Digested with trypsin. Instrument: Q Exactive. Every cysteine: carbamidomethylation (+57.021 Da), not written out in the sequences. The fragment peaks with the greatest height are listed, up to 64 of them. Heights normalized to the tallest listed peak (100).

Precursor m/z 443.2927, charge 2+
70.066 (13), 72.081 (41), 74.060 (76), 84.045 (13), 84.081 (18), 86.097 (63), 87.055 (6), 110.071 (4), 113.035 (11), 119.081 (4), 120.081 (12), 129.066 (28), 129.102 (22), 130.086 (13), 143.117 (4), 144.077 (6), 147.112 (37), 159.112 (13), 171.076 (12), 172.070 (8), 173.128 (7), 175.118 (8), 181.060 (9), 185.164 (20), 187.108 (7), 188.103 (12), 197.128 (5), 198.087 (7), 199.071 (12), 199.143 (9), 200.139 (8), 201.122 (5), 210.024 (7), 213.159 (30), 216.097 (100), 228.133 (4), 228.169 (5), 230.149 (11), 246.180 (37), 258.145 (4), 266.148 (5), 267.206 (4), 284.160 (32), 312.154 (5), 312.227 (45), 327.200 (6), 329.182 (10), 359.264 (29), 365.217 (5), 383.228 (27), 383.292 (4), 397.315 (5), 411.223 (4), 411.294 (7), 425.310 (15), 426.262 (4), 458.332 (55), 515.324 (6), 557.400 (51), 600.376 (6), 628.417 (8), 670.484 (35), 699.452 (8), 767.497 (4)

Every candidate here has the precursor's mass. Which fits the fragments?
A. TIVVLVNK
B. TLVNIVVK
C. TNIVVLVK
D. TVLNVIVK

C: TNIVVLVK. For the b and y ions, the match counts are 1 for A, 3 for B, 8 for C and 5 for D.

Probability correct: 0.99
Explained peaks: b2 = 216.10, a1 = 74.06, immonium L/I = 86.10, y4 = 458.33, y5 = 557.40, int(IVV) = 312.23, immonium V = 72.08, y2 = 246.18, y1 = 147.11, y6 = 670.48, int(IV) = 213.16, y3 = 359.26, y1-H2O = 129.10, int(IV-CO) = 185.16, immonium K-NH3 = 84.08, int(IVVL) = 425.31, y1-NH3 = 130.09, a2 = 188.10, b2-NH3 = 199.07, b3 = 329.18, int(VV) = 199.14, int(NI-CO) = 200.14, b2-H2O = 198.09, int(VVLV) = 411.29, immonium N = 87.06, int(NIV) = 327.20, b3-NH3 = 312.15, y2-H2O = 228.17, int(NI) = 228.13, b4-NH3 = 411.22, y7-NH3 = 767.50